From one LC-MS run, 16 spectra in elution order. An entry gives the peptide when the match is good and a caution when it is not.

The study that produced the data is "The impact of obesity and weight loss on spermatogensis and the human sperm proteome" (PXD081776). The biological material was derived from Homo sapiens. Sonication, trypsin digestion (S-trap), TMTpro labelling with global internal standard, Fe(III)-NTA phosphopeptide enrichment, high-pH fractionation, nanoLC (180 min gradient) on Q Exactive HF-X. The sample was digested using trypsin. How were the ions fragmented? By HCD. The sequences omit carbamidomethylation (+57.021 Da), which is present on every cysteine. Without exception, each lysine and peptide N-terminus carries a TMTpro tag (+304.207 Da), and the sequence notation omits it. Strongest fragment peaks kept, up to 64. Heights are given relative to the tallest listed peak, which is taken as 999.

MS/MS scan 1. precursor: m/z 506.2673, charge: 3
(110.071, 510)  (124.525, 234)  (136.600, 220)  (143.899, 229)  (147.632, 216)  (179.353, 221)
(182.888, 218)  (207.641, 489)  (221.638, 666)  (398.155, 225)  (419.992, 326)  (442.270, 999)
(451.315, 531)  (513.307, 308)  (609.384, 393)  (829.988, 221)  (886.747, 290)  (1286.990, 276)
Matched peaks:
451.315: y1 +K
609.384: y3 +GT
442.270: b1 +H
221.638: b1^2
513.307: b2 +A
110.071: Imm-H
Best hit: HAVS(+79.97)EGTK (confidence 98%)
Elemental formula: C50[13C]14H108N13[15N]4O22P
Calculated monoisotopic mass: 1515.7944 Da
Bond coverage: 4 of 7
Neutral mass: 1515.780 Da

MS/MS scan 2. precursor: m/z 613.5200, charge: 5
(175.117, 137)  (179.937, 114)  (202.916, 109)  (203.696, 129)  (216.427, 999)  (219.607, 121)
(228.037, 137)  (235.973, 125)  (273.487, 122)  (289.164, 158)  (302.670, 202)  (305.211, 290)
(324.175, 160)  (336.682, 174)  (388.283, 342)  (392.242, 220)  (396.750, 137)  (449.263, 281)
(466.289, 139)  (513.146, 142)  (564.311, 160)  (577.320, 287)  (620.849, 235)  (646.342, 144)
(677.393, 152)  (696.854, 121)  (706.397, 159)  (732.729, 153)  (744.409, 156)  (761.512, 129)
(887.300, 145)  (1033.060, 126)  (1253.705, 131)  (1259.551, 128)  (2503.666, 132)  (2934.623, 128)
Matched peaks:
175.117: y1 +R
396.750: y4^2 +QKG
392.242: b1 +S
449.263: b2 +G
577.320: b3 +Q
564.311: y7-H3PO4^2
620.849: y8-H3PO4^2
677.393: y9-H3PO4^2
646.342: b4-H2O
706.397: internal ADSK
305.211: intact tag
Best hit: SGQSADSKQDLLS(+79.97)HEQKGR (confidence 90%)
Elemental formula: C107[13C]21H215N32[15N]6O45P
Calculated monoisotopic mass: 3062.5968 Da
Bond coverage: 5 of 18
Neutral mass: 3062.564 Da

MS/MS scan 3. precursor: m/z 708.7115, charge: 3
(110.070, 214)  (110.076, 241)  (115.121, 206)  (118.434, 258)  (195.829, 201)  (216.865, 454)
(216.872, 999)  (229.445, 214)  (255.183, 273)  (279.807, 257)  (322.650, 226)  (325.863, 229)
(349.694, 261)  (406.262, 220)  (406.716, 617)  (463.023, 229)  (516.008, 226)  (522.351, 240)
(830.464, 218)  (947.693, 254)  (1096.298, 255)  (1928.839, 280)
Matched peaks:
522.351: y2 +AK
349.694: b4^2
406.716: b5^2 +N
110.070: Imm-H
Best hit: GAHQNIIPAS(+79.97)TGAAK (confidence 35%); alternatively GAHQNIIPAST(+79.97)GAAK (confidence 25%)
Localization is not certain.
Neutral mass: 2123.113 Da

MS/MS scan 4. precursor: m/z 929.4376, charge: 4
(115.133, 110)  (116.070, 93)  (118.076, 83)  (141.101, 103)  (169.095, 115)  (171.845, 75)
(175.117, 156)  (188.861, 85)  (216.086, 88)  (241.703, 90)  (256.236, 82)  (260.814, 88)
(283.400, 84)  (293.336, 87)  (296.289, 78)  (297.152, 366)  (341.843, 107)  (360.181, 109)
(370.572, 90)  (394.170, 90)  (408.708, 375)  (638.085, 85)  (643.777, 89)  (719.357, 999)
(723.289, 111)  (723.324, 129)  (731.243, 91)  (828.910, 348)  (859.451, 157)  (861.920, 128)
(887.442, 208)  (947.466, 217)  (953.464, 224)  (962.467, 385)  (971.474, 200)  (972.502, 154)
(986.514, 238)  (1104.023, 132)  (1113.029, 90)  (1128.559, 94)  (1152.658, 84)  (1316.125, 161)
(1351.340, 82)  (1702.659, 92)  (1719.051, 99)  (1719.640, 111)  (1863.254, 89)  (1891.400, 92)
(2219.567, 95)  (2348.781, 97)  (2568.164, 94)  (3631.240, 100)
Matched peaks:
175.117: y1 +R
972.502: y9
828.910: y15^2
719.357: b5
887.442: b7 +PA
986.514: b8 +V
1128.559: y11-H2O
962.467: y18-H3PO4^2
1104.023: y21-H3PO4^2
1316.125: y25-H3PO4^2
859.451: a7
297.152: internal PAQ
Best hit: GGQGDPAVPAQQPADPST(+79.97)PERQSSPSGSEQLVR (confidence 60%); alternatively GGQGDPAVPAQQPADPS(+79.97)TPERQSSPSGSEQLVR (confidence 20%); alternatively GGQGDPAVPAQQPADPSTPERQSS(+79.97)PSGSEQLVR (confidence 5%)
Localization is not certain.
Neutral mass: 3713.721 Da

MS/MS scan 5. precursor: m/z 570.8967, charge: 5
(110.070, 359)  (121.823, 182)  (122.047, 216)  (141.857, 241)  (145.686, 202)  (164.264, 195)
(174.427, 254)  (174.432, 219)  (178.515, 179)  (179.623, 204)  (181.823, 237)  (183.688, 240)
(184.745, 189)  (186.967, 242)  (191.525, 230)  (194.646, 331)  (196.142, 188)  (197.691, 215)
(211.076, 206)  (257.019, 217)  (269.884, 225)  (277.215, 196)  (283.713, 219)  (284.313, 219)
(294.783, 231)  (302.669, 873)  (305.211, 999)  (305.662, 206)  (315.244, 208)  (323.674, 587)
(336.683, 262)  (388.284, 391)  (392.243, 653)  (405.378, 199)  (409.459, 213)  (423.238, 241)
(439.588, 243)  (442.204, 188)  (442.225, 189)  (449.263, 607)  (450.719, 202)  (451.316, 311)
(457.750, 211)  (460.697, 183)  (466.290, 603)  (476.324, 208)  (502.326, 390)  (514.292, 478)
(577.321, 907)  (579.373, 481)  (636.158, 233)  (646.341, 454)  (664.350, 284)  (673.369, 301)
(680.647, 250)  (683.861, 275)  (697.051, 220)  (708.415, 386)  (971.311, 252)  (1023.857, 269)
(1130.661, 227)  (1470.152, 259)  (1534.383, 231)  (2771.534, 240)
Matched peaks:
451.316: y1 +K
579.373: y2 +Q
708.415: y3 +E
423.238: y4^2 +H
392.243: b1 +S
449.263: b2 +G
577.321: b3 +Q
664.350: b4 +S
457.750: y5-H3PO4^2
514.292: y6-H3PO4^2
646.341: b4-H2O
110.070: Imm-H
305.211: intact tag
Best hit: SGQSADSKQDLLS(+79.97)HEQK (confidence 99%)
Elemental formula: C99[13C]21H200N27[15N]6O43P
Calculated monoisotopic mass: 2849.4742 Da
Bond coverage: 8 of 16
Neutral mass: 2849.447 Da

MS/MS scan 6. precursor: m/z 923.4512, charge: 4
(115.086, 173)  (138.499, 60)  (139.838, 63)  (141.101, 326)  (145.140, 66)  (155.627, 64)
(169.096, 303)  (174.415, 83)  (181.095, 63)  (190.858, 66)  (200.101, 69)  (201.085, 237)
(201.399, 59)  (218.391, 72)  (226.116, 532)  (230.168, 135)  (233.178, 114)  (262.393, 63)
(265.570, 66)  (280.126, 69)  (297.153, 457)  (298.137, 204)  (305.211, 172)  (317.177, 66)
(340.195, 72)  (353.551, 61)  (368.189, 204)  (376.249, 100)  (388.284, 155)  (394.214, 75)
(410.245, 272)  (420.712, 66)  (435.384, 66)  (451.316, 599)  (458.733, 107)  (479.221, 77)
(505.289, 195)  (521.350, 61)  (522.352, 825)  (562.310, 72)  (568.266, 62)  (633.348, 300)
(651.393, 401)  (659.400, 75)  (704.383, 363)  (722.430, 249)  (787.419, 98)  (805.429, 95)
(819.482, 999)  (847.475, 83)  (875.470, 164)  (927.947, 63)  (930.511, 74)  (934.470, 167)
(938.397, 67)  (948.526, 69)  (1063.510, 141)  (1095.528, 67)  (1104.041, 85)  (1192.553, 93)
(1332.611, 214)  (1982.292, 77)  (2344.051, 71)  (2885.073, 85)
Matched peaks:
451.316: y1 +K
522.352: y2 +A
651.393: y3 +E
722.430: y4 +A
819.482: y5 +P
410.245: y5^2
948.526: y6 +E
376.249: b1 +A
505.289: b2 +E
562.310: b3 +G
633.348: b4 +A
704.383: b5 +A
805.429: b6 +T
934.470: b7 +E
1063.510: b8 +E
1192.553: b9 +E
930.511: y6-H2O
787.419: b6-H2O
1332.611: b11-H3PO4
1104.041: b16-H3PO4^2
141.101: internal PA-CO
169.096: internal PA
200.101: internal QA
201.085: internal AE
226.116: internal PQ
280.126: internal AEP-H2O
297.153: internal PQA
298.137: internal AEP
368.189: internal PQAA
568.266: internal PQAAAE
659.400: internal PKE
875.470: internal PKESE
305.211: intact tag
Best hit: AEGAATEEEGT(+79.97)PKESEPQAAAEPAEAK (confidence 85%); alternatively AEGAATEEEGTPKES(+79.97)EPQAAAEPAEAK (confidence 10%)
Localization is not certain.
Elemental formula: C135[13C]21H252N33[15N]6O60P
Calculated monoisotopic mass: 3689.8131 Da
Bond coverage: 15 of 26
Neutral mass: 3689.776 Da

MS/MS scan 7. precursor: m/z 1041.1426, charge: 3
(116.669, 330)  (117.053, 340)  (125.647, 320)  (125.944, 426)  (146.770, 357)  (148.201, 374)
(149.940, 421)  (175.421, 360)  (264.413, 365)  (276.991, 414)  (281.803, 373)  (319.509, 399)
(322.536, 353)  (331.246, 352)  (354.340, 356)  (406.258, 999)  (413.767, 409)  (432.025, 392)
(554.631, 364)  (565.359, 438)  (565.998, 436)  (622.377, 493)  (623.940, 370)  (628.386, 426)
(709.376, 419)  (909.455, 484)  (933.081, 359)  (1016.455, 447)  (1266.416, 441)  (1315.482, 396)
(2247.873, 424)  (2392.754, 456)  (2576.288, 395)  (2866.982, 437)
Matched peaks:
565.359: y3 +GGK
622.377: y4 +G
406.258: b1 +T
709.376: b4-H3PO4
909.455: b6-H3PO4
Best hit: TSS(+79.97)FAEPGGGGGGGGGGPGGSASGPGGTGGGK (confidence 40%); alternatively TS(+79.97)SFAEPGGGGGGGGGGPGGSASGPGGTGGGK (confidence 15%)
Localization is not certain.
Neutral mass: 3120.406 Da

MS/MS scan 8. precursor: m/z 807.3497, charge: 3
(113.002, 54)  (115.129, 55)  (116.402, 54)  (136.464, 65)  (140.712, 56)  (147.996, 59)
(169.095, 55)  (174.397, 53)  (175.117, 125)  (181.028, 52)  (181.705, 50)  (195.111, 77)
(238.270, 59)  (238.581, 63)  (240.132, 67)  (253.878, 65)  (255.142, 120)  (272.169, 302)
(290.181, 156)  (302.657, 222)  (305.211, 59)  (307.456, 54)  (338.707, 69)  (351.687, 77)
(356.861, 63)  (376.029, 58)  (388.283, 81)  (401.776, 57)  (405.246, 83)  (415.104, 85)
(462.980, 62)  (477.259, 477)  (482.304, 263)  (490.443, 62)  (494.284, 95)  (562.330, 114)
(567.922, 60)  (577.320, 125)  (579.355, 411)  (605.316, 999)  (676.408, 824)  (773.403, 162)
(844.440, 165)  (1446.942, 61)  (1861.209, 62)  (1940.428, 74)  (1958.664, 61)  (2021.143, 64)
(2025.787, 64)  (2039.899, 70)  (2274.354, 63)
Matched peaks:
175.117: y1 +R
272.169: y2 +P
482.304: y4 +PL
579.355: y5 +P
290.181: y5^2
676.408: y6 +P
338.707: y6^2
477.259: b2 +GD
605.316: b3 +Q
773.403: b5 +PA
844.440: b6 +A
255.142: y2-NH3
562.330: y5-NH3
577.320: a3
169.095: internal PA
195.111: internal PP
240.132: internal PAA
405.246: internal PPPL
305.211: intact tag
Best hit: GDQPAAS(+79.97)GDSDDDEPPPLPR (confidence 45%); alternatively GDQPAASGDS(+79.97)DDDEPPPLPR (confidence 40%)
Localization is not certain.
Neutral mass: 2419.027 Da

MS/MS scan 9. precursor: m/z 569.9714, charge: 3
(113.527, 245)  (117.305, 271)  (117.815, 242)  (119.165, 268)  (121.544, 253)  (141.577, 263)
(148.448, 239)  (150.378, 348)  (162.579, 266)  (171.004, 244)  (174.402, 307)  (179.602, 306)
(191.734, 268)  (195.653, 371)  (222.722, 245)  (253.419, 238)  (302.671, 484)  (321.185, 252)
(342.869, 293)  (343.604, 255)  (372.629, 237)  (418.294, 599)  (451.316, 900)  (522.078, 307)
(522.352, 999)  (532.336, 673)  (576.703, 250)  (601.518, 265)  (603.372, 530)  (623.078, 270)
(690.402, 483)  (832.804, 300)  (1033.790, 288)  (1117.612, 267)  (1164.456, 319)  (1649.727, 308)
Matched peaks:
451.316: y1 +K
522.352: y2 +A
418.294: b1 +I
532.336: b2 +N
603.372: b3 +A
690.402: b4 +S
Best hit: INASTDS(+79.97)LAK (confidence 80%); alternatively INAST(+79.97)DSLAK (confidence 15%)
Localization is not certain.
Neutral mass: 1706.892 Da

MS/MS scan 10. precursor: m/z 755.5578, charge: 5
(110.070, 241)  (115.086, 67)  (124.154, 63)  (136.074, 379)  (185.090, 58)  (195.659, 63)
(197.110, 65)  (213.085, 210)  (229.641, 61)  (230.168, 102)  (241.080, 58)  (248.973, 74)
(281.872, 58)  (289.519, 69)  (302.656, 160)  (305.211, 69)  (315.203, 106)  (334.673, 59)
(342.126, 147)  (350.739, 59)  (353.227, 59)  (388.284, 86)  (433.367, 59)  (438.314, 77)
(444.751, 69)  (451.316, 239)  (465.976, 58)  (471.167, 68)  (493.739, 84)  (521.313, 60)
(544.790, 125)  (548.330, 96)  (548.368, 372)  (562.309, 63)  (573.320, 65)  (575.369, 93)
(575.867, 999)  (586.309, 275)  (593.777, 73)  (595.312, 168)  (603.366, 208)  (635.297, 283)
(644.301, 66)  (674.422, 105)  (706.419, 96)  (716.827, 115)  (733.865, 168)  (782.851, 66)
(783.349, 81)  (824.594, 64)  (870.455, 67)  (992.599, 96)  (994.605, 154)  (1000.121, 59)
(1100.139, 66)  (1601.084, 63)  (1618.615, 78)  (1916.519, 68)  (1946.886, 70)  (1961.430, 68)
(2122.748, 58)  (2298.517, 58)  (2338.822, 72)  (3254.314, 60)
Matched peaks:
451.316: y1 +K
548.368: y2 +P
575.867: y7^2
870.455: y12^2
493.739: b5^2
593.777: b7^2 +AE
644.301: b8^2 +T
782.851: b10^2 +YN
315.203: b3-H3PO4^2
444.751: b5-H3PO4^2
544.790: b7-H3PO4^2
595.312: b8-H3PO4^2
635.297: b8-H2O^2
716.827: b9-H2O^2
733.865: b10-H3PO4^2
185.090: internal PD-CO
213.085: internal PD
342.126: internal PDE
353.227: internal PRV
471.167: internal PDEE
603.366: internal PRVIH
110.070: Imm-H
136.074: Imm-Y
305.211: intact tag
783.349: b10^2+i
Best hit: RVS(+79.97)VCAETYNPDEEEEDTDPRVIHPK (confidence 90%)
Elemental formula: C145[13C]14H252N39[15N]4O58PS
Calculated monoisotopic mass: 3772.7901 Da
Bond coverage: 8 of 25
Neutral mass: 3772.753 Da

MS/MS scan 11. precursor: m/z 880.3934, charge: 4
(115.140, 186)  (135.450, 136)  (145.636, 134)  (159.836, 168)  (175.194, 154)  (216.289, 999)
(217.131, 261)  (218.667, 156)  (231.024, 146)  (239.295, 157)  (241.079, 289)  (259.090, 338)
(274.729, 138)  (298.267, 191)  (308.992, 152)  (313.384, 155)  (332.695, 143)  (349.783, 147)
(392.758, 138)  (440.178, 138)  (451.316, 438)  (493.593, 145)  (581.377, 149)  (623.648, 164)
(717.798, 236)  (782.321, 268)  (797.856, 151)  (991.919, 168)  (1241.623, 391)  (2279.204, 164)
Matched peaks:
451.316: y1 +K
1241.623: y8
717.798: b10^2
782.321: b11^2 +E
797.856: b12-H3PO4^2
Best hit: RSSTS(+79.97)GDTEEEEEEEVVPFSSDEQK (confidence 15%); alternatively RSSTSGDT(+79.97)EEEEEEEVVPFSSDEQK (confidence 10%); alternatively RSS(+79.97)TSGDTEEEEEEEVVPFSSDEQK (confidence 10%); alternatively RS(+79.97)STSGDTEEEEEEEVVPFSSDEQK (confidence 10%)
Localization is not certain.
Neutral mass: 3517.544 Da

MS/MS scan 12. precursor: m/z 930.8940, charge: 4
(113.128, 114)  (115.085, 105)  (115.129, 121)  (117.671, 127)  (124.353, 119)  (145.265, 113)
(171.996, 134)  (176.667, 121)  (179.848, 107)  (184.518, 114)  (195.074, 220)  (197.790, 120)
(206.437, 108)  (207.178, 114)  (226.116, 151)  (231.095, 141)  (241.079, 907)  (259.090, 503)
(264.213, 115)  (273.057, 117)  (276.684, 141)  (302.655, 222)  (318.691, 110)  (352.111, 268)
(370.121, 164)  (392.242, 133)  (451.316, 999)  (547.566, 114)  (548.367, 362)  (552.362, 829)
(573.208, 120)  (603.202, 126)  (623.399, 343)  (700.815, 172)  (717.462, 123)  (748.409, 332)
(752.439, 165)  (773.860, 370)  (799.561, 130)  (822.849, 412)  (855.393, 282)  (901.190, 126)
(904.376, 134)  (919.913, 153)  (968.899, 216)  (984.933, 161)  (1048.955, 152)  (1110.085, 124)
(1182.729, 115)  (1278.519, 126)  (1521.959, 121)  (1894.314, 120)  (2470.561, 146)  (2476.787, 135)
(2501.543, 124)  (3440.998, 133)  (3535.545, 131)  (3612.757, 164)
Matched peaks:
451.316: y1 +K
552.362: y2 +T
276.684: y2^2
623.399: y3 +A
752.439: y4 +E
392.242: b1 +S
748.409: b4 +IQD
700.815: b9^2
822.849: b11^2 +ED
904.376: b12^2 +Y
968.899: b13^2 +E
773.860: b11-H3PO4^2
855.393: b12-H3PO4^2
919.913: b13-H3PO4^2
1048.955: b15-H3PO4^2
231.095: internal EE-CO
241.079: internal EE-H2O
259.090: internal EE
Best hit: SIQDVRS(+79.97)DDEDYEEEEEEEEEEATK (confidence 90%)
Elemental formula: C137[13C]14H233N32[15N]4O70P
Calculated monoisotopic mass: 3719.5868 Da
Bond coverage: 10 of 24
Neutral mass: 3719.547 Da

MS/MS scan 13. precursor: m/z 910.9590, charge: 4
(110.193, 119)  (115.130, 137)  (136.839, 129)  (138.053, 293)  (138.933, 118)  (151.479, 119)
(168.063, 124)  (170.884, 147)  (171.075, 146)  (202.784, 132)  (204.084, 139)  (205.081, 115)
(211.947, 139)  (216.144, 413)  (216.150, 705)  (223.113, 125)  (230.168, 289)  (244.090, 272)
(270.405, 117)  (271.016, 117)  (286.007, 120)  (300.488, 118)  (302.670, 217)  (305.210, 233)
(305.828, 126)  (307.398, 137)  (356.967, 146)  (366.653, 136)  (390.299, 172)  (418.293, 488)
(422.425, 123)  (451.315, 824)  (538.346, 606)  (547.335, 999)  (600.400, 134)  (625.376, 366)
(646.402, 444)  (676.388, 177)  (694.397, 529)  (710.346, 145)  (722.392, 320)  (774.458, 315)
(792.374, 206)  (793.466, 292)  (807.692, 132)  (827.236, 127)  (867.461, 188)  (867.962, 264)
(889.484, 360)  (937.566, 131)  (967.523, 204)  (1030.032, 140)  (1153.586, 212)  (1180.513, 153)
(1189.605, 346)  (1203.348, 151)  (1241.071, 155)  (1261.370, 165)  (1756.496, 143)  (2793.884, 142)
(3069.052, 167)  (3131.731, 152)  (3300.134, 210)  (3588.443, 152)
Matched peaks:
451.315: y1 +K
538.346: y2 +S
625.376: y3 +S
792.374: y4 +S(+79.97)
418.293: b1 +I
547.335: b2 +E
646.402: b3 +V
774.458: b4 +Q
889.484: b5 +D
867.461: b14^2
694.397: y4-H3PO4
793.466: y5-H3PO4
967.523: y7-H3PO4
1030.032: b18-NH3^2
390.299: a1
244.090: internal QD
305.210: intact tag
867.962: b14^2+i
Best hit: IEVQDTSGGTTALRPSASTQALSSSVS(+79.97)SSK (confidence 90%)
Elemental formula: C136[13C]14H257N38[15N]4O59P
Calculated monoisotopic mass: 3639.8490 Da
Bond coverage: 10 of 29
Neutral mass: 3639.807 Da

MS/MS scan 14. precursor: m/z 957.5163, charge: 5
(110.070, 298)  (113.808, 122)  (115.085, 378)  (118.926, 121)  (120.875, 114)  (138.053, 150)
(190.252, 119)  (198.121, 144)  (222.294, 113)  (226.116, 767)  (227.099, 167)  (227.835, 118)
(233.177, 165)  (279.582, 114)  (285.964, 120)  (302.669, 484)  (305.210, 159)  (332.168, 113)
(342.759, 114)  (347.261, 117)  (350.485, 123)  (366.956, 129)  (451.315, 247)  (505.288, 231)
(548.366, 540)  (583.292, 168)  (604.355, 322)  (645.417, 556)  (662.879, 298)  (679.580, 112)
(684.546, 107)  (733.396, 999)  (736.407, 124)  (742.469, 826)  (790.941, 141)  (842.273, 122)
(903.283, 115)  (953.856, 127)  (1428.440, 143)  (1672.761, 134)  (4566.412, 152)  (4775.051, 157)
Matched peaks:
451.315: y1 +K
548.366: y2 +P
645.417: y3 +P
742.469: y4 +P
505.288: b2 +AE
604.355: b3 +V
733.396: b4 +E
662.879: y10-H3PO4^2
198.121: internal PQ-CO
226.116: internal PQ
227.099: internal EP
332.168: internal PPH
110.070: Imm-H
305.210: intact tag
Best hit: AEVEPQPQPEPTPVREEIKPPPPPLPPHPAT(+79.97)PPPK (confidence 60%)
Neutral mass: 4782.545 Da

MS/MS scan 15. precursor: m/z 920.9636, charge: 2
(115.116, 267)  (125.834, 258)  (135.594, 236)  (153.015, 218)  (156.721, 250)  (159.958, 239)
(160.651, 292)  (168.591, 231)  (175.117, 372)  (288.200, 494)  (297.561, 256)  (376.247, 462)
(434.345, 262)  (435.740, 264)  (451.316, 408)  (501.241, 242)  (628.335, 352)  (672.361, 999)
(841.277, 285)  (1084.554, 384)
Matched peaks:
175.117: y1 +R
288.200: y2 +L
672.361: y6
1084.554: y10
376.247: b1 +A
Best hit: ATS(+79.97)LPSLDTPGELR (confidence 65%); alternatively AT(+79.97)SLPSLDTPGELR (confidence 20%)
Localization is not certain.
Neutral mass: 1839.913 Da

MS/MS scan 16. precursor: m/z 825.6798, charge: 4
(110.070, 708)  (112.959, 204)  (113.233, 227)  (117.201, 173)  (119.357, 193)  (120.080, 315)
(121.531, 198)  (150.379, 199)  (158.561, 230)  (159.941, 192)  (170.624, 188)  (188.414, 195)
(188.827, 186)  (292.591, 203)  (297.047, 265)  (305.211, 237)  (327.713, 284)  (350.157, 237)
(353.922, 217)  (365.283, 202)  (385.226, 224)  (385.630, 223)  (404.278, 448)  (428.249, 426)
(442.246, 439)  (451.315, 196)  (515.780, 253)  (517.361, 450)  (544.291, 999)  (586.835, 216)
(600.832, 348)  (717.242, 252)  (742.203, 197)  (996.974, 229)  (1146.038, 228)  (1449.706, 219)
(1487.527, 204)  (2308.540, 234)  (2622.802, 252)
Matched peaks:
451.315: y1 +K
404.278: b1 +V
517.361: b2 +I
327.713: b3^2 +H
385.226: b4^2 +D
442.246: b5^2 +N
515.780: b6^2 +F
544.291: b7^2 +G
600.832: b8^2 +I
110.070: Imm-H
120.080: Imm-F
305.211: intact tag
Best hit: VIHDNFGIVEGLM(+15.99)TTVHAIT(+79.97)ATQK (confidence 40%); alternatively VIHDNFGIVEGLM(+15.99)TTVHAITAT(+79.97)QK (confidence 40%); alternatively VIHDNFGIVEGLM(+15.99)TT(+79.97)VHAITATQK (confidence 5%); alternatively VIHDNFGIVEGLM(+15.99)T(+79.97)TVHAITATQK (confidence 5%)
Localization is not certain.
Neutral mass: 3298.690 Da